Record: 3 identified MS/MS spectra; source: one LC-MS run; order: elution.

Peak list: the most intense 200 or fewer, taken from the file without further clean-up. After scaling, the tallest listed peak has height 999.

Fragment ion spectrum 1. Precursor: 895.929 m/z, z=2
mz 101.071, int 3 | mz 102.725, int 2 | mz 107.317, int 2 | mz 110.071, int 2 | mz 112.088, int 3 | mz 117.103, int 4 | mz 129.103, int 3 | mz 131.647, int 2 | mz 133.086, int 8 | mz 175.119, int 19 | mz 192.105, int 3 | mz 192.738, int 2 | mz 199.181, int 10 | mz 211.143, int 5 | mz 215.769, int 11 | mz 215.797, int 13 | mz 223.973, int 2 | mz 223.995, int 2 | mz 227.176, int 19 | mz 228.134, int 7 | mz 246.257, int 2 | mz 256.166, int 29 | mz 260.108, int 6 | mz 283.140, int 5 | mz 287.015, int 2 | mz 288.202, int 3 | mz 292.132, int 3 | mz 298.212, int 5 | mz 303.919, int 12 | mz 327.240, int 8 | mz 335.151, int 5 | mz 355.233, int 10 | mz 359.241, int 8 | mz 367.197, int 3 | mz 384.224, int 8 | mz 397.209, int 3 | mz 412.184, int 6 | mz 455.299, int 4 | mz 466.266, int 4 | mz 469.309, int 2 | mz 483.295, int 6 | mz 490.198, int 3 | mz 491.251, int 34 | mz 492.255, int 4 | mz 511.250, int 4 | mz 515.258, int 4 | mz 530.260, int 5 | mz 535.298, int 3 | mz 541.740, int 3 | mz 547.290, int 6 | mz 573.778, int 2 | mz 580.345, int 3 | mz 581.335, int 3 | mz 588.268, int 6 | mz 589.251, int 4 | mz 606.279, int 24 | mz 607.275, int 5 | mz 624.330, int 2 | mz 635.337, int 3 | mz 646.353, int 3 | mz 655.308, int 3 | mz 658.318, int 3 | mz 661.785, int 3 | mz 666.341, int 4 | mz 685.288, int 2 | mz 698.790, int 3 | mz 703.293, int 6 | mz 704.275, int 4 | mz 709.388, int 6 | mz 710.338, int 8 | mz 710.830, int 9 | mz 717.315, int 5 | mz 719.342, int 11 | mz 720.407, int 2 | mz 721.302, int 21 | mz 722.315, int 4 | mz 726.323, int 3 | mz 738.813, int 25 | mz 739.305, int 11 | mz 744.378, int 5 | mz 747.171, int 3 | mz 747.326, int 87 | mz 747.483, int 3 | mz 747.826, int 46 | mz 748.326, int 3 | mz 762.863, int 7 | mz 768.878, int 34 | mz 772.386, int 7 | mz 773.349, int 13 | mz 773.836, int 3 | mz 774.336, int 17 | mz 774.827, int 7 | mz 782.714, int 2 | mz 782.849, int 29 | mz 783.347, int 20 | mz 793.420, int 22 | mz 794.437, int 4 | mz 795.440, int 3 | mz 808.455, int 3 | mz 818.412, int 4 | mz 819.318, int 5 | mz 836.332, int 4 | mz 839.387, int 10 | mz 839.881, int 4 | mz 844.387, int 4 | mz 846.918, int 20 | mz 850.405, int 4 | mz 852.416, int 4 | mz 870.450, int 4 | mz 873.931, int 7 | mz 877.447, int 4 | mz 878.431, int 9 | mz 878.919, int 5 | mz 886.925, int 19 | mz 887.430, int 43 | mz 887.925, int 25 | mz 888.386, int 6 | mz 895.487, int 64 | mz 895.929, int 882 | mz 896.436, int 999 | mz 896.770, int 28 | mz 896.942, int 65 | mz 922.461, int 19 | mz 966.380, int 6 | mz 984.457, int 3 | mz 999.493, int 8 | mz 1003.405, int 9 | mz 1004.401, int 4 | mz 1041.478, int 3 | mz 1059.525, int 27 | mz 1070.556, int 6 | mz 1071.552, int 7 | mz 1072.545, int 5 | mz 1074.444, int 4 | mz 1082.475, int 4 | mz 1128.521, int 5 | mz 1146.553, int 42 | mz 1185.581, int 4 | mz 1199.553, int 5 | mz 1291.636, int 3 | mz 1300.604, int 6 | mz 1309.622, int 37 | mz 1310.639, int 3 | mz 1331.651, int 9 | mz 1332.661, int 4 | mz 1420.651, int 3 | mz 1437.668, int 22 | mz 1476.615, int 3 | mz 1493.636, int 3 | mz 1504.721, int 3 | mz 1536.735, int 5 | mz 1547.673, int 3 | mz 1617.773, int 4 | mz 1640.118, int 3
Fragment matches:
175.119,y1
335.151,y2
491.251,y3
606.279,y4
721.302,y5
836.332,y6
1082.475,y8
541.740,y8++
1493.636,y12
747.326,y12++
782.849,y13++
839.387,y14++
227.176,b2
298.212,b3
580.345,b6
709.388,b7
808.455,b8
1070.556,b10
1185.581,b11
1300.604,b12
588.268,y4-H2O
589.251,y4-NH3
703.293,y5-H2O
704.275,y5-NH3
966.380,y7-NH3
1476.615,y12-NH3
738.813,y12-NH3++
1547.673,y13-NH3
773.836,y13-H2O++
774.336,y13-NH3++
199.181,a2
886.925,p-H2O++
895.929,p++
283.140,internal PGQ
412.184,internal PGQE
511.250,internal PGQEV
658.318,internal PGQEVF
101.071,immonium Q
112.088,immonium R-NH3
492.255,y3 iso1
747.826,y12++ iso1
748.326,y12++ iso2
783.347,y13++ iso1
839.881,y14++ iso1
896.436,p++ iso1
896.942,p++ iso2
1071.552,b10 iso1
Best candidate: LLAPGQEVFDDDRC[+57.0215]R
Probability: 0.99
Calculated monoisotopic mass: 1789.8417 Da; Backbone bonds with an ion: 12 of 14; Taxon: Mus musculus
Further peaks fit a co-eluting peptide: VGVVQYSHEGTFEAIR, 2+, precursor 896.45. Ions: b3 256.166, y2 288.202, b4 355.233, y3 359.241, b5 483.295, b6 646.353, y7 793.420, b8 870.450, y8 922.461, b9 999.493, y9 1059.525, y10 1146.553, y11 1309.622, y12 1437.668, y13 1536.735

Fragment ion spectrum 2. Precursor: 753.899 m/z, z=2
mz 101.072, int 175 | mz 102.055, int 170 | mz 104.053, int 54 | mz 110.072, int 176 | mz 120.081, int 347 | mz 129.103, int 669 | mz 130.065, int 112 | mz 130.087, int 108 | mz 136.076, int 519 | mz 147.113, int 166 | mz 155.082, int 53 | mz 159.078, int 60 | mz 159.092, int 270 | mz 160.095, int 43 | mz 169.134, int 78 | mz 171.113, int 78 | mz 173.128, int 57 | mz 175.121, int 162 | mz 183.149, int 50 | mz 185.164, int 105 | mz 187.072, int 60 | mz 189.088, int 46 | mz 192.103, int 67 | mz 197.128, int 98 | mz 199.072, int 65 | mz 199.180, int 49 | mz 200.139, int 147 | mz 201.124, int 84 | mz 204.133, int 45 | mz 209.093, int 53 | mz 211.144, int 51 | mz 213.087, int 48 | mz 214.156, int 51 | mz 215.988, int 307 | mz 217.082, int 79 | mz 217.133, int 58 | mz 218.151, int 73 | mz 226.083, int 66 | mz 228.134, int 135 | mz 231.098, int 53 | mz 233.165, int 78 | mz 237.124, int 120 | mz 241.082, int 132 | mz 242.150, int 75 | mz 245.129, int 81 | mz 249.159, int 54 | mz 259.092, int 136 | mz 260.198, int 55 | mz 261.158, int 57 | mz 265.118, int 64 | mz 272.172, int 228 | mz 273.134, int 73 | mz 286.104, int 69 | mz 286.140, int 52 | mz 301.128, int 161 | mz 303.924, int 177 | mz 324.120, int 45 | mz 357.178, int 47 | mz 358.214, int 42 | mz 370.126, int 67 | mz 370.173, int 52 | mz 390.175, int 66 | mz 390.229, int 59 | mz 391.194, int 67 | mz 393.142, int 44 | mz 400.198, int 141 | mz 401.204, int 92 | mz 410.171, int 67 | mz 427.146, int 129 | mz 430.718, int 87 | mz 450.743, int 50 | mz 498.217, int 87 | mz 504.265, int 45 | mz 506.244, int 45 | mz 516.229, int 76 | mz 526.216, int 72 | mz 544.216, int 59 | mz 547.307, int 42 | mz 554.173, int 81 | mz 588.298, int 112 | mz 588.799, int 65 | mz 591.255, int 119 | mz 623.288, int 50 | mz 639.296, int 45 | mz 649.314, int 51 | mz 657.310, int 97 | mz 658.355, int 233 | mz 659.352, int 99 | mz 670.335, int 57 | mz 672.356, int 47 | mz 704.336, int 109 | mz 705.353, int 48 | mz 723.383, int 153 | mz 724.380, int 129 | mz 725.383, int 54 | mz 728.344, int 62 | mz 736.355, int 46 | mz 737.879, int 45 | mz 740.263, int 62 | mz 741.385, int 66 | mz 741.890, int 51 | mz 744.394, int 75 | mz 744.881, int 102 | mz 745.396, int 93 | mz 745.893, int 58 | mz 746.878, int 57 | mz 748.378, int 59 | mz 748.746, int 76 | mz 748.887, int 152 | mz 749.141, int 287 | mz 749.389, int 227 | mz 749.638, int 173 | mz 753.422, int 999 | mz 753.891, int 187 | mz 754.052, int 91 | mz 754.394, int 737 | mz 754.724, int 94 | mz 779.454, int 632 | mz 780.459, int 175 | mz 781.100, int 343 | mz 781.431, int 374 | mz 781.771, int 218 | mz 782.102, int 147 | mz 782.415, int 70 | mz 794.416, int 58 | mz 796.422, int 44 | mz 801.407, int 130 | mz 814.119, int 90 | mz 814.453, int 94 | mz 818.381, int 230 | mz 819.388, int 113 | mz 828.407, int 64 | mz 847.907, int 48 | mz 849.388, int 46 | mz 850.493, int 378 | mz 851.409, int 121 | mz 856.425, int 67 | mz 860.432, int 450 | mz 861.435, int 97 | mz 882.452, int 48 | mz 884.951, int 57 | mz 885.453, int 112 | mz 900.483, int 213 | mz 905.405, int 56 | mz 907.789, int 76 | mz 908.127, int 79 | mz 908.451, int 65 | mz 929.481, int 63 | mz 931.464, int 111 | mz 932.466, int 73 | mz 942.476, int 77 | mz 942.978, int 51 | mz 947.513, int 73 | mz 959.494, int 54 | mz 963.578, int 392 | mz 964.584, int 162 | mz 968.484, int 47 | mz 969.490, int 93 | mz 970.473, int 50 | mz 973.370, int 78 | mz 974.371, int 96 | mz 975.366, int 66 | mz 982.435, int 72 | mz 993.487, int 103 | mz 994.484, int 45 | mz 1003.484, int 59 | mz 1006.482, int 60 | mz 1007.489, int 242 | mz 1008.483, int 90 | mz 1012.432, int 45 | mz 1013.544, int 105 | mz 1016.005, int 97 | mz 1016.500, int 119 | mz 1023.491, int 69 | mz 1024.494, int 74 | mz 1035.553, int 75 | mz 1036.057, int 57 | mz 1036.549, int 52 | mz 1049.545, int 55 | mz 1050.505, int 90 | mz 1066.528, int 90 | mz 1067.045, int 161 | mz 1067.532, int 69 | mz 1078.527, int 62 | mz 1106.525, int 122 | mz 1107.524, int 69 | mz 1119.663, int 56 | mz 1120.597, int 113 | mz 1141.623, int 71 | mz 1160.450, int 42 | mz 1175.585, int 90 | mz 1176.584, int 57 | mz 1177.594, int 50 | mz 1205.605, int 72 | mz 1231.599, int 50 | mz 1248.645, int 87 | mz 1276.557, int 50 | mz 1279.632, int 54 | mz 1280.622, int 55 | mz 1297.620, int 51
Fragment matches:
175.121,y1
779.454,y7
390.229,y7++
850.493,y8
963.578,y9
1119.663,y11
259.092,b2
657.310,b6
728.344,b7
241.082,b2-H2O
370.126,b3-H2O
427.146,b4-H2O
526.216,b5-H2O
639.296,b6-H2O
1120.597,b11-H2O
102.055,a1
231.098,a2
745.396,p-NH3++
110.072,immonium H
745.893,p-NH3++ iso1
780.459,y7 iso1
964.584,y9 iso1
Best candidate: EEEGVLAPLLSHGR
Probability: 0.90
Calculated monoisotopic mass: 1505.7838 Da; Backbone bonds with an ion: 6 of 13; Taxon: Mus musculus

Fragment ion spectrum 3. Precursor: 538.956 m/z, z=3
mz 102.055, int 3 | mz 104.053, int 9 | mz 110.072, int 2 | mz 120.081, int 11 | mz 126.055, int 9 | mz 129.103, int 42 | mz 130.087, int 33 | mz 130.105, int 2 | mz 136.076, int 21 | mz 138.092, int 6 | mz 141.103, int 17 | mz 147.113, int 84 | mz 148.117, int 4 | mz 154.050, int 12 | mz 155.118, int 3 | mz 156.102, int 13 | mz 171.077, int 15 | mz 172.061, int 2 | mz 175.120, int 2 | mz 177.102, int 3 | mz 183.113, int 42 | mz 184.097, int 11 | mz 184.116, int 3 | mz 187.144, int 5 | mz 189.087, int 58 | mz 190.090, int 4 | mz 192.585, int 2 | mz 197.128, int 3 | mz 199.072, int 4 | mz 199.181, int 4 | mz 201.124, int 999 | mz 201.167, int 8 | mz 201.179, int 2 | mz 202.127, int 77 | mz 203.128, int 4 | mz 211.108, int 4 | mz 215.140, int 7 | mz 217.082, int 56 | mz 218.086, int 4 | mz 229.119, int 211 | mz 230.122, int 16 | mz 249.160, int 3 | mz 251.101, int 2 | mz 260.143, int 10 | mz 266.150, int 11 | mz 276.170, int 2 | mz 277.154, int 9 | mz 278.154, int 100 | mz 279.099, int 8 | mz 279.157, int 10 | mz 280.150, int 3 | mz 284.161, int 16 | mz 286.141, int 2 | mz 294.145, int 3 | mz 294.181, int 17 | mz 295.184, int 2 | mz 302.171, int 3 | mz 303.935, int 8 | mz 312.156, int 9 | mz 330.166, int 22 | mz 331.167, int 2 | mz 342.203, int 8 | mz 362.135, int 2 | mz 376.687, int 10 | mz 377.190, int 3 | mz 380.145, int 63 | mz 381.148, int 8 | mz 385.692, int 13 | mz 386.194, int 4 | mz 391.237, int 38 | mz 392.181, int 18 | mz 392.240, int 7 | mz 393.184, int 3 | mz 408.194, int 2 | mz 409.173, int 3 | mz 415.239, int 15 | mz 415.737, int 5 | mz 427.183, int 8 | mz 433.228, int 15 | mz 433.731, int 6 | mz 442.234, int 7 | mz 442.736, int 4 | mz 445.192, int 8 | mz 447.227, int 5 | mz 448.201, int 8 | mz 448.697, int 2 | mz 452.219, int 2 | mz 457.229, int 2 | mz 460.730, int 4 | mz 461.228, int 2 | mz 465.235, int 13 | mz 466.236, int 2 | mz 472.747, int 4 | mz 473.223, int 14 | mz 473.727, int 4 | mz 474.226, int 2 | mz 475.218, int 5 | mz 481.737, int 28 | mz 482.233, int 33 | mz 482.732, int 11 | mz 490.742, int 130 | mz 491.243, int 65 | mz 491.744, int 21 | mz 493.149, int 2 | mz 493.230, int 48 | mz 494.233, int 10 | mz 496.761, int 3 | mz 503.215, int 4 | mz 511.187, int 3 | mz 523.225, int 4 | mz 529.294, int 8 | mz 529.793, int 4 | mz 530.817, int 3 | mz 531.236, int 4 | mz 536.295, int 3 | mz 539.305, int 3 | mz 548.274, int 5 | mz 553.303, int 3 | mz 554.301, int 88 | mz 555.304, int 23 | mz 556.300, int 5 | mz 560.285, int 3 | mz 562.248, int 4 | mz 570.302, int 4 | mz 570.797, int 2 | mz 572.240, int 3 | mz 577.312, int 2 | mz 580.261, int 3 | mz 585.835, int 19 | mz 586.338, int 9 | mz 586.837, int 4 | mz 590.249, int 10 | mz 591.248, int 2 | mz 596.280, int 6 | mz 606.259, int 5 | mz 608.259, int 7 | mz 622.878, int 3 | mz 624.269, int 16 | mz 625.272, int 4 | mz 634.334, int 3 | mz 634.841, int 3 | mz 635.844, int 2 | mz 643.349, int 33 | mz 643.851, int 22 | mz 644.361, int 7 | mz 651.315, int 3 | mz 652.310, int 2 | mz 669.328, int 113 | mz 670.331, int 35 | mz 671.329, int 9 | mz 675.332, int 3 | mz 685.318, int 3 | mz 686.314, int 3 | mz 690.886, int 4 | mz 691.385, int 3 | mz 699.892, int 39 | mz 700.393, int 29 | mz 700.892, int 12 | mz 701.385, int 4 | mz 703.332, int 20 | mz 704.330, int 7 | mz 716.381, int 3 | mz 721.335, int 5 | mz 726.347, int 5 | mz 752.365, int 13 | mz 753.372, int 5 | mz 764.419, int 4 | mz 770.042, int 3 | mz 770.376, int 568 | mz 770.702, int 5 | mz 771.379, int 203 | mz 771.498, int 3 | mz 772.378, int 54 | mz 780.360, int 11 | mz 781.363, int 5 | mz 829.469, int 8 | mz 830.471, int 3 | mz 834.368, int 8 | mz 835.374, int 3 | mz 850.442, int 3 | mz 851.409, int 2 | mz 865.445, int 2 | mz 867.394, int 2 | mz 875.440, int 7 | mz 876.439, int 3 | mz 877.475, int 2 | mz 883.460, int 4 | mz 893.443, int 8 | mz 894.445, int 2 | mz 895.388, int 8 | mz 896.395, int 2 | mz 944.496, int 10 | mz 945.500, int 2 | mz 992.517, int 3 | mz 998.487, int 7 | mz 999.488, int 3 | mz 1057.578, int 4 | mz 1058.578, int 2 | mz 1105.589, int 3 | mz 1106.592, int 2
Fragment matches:
147.113,y1
294.181,y2
560.285,y4
716.381,y5
829.469,y6
415.239,y6++
944.496,y7
472.747,y7++
1057.578,y8
529.294,y8++
585.835,y9++
643.349,y10++
699.892,y11++
764.419,y12++
217.082,b2
330.166,b3
445.192,b4
129.103,y1-H2O
130.087,y1-NH3
276.170,y2-H2O
277.154,y2-NH3
690.886,y11-H2O++
199.072,b2-H2O
312.156,b3-H2O
427.183,b4-H2O
189.087,a2
302.171,a3
102.055,immonium E
110.072,immonium H
120.081,immonium F
130.105,y1-H2O iso1
148.117,y1 iso1
190.090,a2 iso1
218.086,b2 iso1
295.184,y2 iso1
331.167,b3 iso1
415.737,y6++ iso1
529.793,y8++ iso1
586.338,y9++ iso1
586.837,y9++ iso2
643.851,y10++ iso1
691.385,y11-H2O++ iso1
700.393,y11++ iso1
700.892,y11++ iso2
830.471,y6 iso1
945.500,y7 iso1
1058.578,y8 iso1
Best candidate: SEIDLLDIRHEFK
Probability: 0.90
Calculated monoisotopic mass: 1613.8413 Da; Backbone bonds with an ion: 11 of 12; Taxon: Mus musculus

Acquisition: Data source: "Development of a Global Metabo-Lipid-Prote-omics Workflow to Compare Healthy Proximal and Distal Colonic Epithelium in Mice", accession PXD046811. The biological source of the sample is Mus musculus. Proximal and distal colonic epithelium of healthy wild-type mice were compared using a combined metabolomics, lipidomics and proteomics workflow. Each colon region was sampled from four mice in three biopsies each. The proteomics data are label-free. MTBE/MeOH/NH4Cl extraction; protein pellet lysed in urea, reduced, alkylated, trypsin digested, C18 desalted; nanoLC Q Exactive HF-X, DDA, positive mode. Sample conditions: genotype: wild type; health: healthy. The protease here was trypsin. Fragment spectra were generated by HCD and measured on Q Exactive HF-X.